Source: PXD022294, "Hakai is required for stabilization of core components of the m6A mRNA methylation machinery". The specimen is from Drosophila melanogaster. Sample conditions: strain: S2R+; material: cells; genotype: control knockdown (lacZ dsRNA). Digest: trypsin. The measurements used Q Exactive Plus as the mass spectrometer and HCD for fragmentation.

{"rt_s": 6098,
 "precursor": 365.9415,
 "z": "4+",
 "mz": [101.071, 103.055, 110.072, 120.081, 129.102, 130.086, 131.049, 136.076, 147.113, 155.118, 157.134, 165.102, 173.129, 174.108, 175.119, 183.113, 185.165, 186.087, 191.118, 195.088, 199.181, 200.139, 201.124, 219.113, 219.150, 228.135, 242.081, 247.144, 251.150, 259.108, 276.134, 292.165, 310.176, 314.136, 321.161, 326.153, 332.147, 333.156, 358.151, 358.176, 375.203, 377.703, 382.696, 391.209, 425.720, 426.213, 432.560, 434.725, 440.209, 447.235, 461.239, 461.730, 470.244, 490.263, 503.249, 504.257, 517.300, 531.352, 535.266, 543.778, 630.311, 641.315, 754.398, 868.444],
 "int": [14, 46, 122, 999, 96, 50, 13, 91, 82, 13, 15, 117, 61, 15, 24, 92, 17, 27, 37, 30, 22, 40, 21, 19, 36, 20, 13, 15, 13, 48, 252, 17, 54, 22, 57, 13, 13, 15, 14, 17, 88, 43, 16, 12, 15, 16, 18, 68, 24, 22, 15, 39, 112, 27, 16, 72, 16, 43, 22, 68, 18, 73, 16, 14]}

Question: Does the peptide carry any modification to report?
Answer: No modifications to list.

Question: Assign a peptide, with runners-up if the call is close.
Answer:
1. FQVFANLHGHYK: firm

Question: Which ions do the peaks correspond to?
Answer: Q immonium at 101.07; H immonium at 110.07; F immonium at 120.08; y1-H2O at 129.10; y1-NH3 at 130.09; Y immonium at 136.08; y1 at 147.11; int. AN at 186.09; int. FA-CO at 191.12; int. HG at 195.09; int. QV-CO at 200.14; int. FA at 219.11; int. VF-CO at 219.15; int. QV at 228.14; int. VF at 247.14; int. LH at 251.15; b2-NH3 at 259.11; b2 at 276.13; y2-H2O at 292.17; y2 at 310.18; y5 2+ at 321.16; int. HGH at 332.15; int. FAN at 333.16; int. GHY at 358.15; b3-NH3 at 358.18; b3 at 375.20; y6 2+ at 377.70; y7-NH3 2+ at 426.21; y7 2+ at 434.73; y3 at 447.24; y8-NH3 2+ at 461.73; y8 2+ at 470.24; y4 at 504.26; y9-NH3 2+ at 535.27; y9 2+ at 543.78; y5 at 641.32; y6 at 754.40; y7 at 868.44

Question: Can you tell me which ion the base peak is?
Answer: The ion observed at m/z 120.081 is F immonium. It represents the immonium ion of phenylalanine.

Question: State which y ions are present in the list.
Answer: y1, y2, y3, y4, y5, y6, y7, y8 and y9.